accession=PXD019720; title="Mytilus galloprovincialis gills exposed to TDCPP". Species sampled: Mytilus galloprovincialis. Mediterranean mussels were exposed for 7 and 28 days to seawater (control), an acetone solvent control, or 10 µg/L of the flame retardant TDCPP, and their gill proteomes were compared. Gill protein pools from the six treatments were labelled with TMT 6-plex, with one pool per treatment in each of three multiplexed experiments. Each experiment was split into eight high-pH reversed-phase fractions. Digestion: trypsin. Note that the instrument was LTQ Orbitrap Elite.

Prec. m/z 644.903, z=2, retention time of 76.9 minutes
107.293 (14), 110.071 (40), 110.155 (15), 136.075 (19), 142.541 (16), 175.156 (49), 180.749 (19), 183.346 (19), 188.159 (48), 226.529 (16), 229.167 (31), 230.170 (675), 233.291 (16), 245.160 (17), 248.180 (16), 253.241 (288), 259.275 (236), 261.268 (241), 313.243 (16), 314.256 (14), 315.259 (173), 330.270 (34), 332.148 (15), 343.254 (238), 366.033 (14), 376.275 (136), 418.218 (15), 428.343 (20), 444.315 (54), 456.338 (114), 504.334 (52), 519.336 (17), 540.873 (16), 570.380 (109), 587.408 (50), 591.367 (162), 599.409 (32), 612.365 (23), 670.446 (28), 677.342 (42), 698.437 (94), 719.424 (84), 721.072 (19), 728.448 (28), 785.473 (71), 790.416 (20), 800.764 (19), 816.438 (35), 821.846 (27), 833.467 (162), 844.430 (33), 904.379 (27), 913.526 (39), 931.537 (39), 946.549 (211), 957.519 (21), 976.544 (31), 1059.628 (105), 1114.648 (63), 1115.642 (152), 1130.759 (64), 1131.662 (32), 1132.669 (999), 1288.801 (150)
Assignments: 230.170 [intact tag], 315.259 [a(1)], 343.254 [b(1)], 376.275 [y(1)], 428.343 [a(2)], 456.338 [b(2)], 504.334 [y(2)], 570.380 [b(3)], 591.367 [y(3)], 670.446 [a(4)], 698.437 [b(4)], 719.424 [y(4)], 785.473 [b(5)], 816.438 [y(5)-NH3], 833.467 [y(5)], 913.526 [b(6)], 946.549 [y(6)], 1288.801 [prec]
Putative peptide: [TMT6plex]-LLNQSQK[TMT6plex] (35%); alternatively [TMT6plex]-LLNQQSK[TMT6plex] (20%); alternatively [TMT6plex]-LINQQSK[TMT6plex] (20%)
Precursor neutral mass: 1287.791 Da